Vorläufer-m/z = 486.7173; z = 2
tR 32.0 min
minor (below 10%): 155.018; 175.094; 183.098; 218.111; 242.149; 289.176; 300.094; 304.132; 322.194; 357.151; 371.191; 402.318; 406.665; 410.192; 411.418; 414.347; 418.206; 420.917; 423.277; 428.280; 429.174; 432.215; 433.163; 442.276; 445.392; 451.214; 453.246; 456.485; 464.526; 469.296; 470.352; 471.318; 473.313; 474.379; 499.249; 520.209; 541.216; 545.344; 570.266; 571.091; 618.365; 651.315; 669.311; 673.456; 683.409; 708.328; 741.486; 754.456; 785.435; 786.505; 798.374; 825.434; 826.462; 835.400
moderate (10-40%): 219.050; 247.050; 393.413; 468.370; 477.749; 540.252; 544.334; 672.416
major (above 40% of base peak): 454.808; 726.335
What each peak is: 304.13 = b3+ | 322.19 = y2+ | 433.16 = b4+ | 453.25 = y3+ | 520.21 = b5+ | 540.25 = y4+ | 651.32 = y5-H2O+ | 669.31 = y5+ | 708.33 = y6-H2O+ | 726.34 = y6+
Peptide candidates:
1. M[+15.9949]VGESMFR [very high]
PTMs: oxidation on M1 | Elemental formula: C40H65N11O13S2 | Matched intensity: 32% | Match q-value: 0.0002 | Precursor neutral mass: 971.420 Da | Residues whose order the peaks leave open: M1-V2, F7-R8

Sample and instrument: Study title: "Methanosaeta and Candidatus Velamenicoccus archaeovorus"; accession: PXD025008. Conditions of this sample: run type: fraction series; organism: Methanosaeta and Candidatus Velamenicoccus archaeovorus (enrichment culture); material: cells; medium: methanogenic medium with limonene as carbon source; extract: 10 000 S pellet (10kS cells); fraction: gel slice 01. Enzyme: trypsin. Peptides were fragmented with CID and the spectra were recorded on LTQ Orbitrap Velos.